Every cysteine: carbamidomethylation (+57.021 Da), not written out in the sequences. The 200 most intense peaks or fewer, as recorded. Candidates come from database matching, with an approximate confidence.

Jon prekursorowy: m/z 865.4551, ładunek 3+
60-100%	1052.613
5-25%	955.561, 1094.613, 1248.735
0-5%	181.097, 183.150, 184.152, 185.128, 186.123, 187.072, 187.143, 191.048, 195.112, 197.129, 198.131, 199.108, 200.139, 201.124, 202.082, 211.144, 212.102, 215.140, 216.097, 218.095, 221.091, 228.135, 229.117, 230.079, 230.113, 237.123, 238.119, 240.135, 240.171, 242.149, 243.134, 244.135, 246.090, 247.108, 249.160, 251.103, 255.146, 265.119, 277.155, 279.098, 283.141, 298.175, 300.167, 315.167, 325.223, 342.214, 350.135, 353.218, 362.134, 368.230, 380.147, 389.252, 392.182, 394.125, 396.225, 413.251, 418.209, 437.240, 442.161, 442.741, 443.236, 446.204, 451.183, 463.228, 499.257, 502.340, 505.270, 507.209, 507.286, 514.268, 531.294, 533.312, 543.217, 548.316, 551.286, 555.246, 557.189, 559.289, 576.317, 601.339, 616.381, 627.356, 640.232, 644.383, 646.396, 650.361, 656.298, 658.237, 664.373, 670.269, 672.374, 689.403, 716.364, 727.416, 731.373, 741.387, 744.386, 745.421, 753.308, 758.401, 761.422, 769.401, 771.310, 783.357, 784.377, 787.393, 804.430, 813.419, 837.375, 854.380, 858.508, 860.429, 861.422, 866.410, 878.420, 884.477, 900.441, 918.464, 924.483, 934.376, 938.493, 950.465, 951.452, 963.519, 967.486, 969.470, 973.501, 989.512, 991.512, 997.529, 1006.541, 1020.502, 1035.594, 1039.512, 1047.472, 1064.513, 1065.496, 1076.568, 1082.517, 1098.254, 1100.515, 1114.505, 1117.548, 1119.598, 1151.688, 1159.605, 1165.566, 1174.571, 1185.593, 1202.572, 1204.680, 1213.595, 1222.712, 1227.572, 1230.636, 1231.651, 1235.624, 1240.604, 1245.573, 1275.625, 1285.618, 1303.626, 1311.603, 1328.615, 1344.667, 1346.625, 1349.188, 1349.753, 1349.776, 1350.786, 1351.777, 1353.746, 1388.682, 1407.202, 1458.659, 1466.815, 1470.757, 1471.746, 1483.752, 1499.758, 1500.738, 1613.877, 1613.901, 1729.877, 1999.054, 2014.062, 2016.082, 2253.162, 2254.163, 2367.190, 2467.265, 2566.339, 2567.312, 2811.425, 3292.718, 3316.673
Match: [Carbamyl]-AGKLYIDYDYTPVPPLENLTLR, probability 0.45 or AGK[Carbamyl]LYIDYDYTPVPPLENLTLR, probability 0.45
The fragments leave the site open.
Measured neutral mass: 2593.343 Da
Explained peaks (first sequence): 181.10 is TP-18 internal; 183.15 is PL-28 internal; 184.15 is PL-28 internal isotope; 186.12 is y3-18^2+; 187.14 is LT-28 internal; 195.11 is PP internal; 197.13 is PV internal; 198.13 is PV internal isotope; 199.11 is TP internal; 200.14 is NL-28 internal; 201.12 is ID-28 internal; 211.14 is PL internal; 215.14 is LT internal; 228.14 is NL internal; 229.12 is ID internal; 237.12 is YT-28 internal; 243.13 is LE internal; 244.14 is LE internal isotope; 247.11 is YT-18 internal; 249.16 is LY-28 internal; 251.10 is DY-28 internal; 265.12 is YT internal; 277.16 is LY internal; 279.10 is DY internal; 283.14 is b3-17; 298.18 is TPV internal; 300.17 is b3; 362.13 is DYT-18 internal; 380.15 is DYT internal; 389.25 is y3; 392.18 is YID internal; 394.13 is DYD internal; 396.23 is b4-17; 413.25 is b4; 437.24 is PPLE internal; 442.16 is YDY internal; 502.34 is y4; 505.27 is LYID internal; 507.21 is IDYD internal; 551.29 is PPLEN internal; 555.25 is YIDY internal; 557.19 is DYDY internal; 559.29 is b5-17; 576.32 is b5; 616.38 is y5; 664.37 is PPLENL internal; 672.37 is b6-17; 689.40 is b6; 727.42 is y6-18; 745.42 is y6; 787.39 is b7-17; 804.43 is b7; 858.51 is y7; 860.43 is b15-17^2+; 950.47 is b8-17; 955.56 is y8; 967.49 is b8; 1035.59 is y9-17; 1052.61 is y9; 1064.51 is b9-18; 1065.50 is b9-17; 1082.52 is b9; 1151.69 is y10; 1227.57 is b10-18; 1231.65 is y21-18^2+; 1245.57 is b10; 1248.74 is y11; 1328.62 is b11-18; 1346.63 is b11; 1349.78 is y12; 1350.79 is y12 isotope

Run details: Derived from Enterobacter cloacae. Conditions of this sample: strain: ATCC 23355; material: cell lysate; extract: streptavidin enrichment of click-labelled proteins. Protease for the digest: trypsin. Mass spectrometer: Q Exactive Plus. Where isotope peaks gave a fragment's charge, it was converted to its singly charged m/z.